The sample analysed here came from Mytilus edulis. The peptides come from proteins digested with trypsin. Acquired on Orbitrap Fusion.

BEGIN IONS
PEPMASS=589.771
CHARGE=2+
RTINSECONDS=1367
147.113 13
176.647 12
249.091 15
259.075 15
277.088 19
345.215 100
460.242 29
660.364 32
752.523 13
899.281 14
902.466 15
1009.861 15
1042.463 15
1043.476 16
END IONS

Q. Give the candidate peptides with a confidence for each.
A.
- M[+15.9949]ENQTVDPTK, probability 99%

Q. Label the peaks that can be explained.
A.
147.113: y1
249.091: a2
259.075: b2-H2O
277.088: b2
345.215: y3
460.242: y4
660.364: y6
902.466: y8

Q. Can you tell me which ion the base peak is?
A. m/z 345.215 is due to y3, that is, the last 3 residues (PTK), charge 1+.

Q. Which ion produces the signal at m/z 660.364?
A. At m/z 660.364 the ion is y6, which denotes the last 6 residues (TVDPTK), charge 1+.

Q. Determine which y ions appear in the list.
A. y1, y3, y4, y6 and y8.

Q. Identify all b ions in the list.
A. b2.